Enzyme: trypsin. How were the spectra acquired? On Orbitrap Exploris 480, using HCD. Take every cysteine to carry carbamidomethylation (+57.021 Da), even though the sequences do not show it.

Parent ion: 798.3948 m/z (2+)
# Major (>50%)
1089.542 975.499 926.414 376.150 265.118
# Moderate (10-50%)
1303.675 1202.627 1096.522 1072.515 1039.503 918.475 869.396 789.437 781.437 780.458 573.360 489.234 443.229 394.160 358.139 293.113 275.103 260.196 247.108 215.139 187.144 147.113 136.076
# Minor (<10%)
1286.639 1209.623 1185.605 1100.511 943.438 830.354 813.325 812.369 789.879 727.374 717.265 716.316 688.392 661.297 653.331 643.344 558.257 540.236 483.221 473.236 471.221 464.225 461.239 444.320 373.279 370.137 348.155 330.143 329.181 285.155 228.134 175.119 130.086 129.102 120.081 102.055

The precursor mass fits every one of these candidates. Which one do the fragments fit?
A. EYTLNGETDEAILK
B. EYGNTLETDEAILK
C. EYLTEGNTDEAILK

A: EYTLNGETDEAILK. Match counts for b and y ions: 14 for A, 10 for B and 10 for C.

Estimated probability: 0.99
Matched peaks: 147.113 is y1; 260.196 is y2; 373.279 is y3; 444.320 is y4; 573.360 is y5; 688.392 is y6; 789.437 is y7; 918.475 is y8; 975.499 is y9; 1089.542 is y10; 1202.627 is y11; 1303.675 is y12; 293.113 is b2; 394.160 is b3; 129.102 is y1-H2O; 130.086 is y1-NH3; 1072.515 is y10-NH3; 1185.605 is y11-NH3; 1286.639 is y12-NH3; 275.103 is b2-H2O; 376.150 is b3-H2O; 489.234 is b4-H2O; 102.055 is a1; 265.118 is a2; 789.879 is p-NH3^2; 187.144 is internal TL-CO; 215.139 is internal TL; 228.134 is internal LN; 285.155 is internal LNG; 329.181 is internal TLN; 136.076 is immonium Y
Likely co-fragmented peptide: SEGGGLGIGGGSGFMSAR (2+), giving 175.119 is y1; 464.225 is y4; 812.369 is y8; 869.396 is y9; 926.414 is y10; 1039.503 is y11; 1096.522 is y12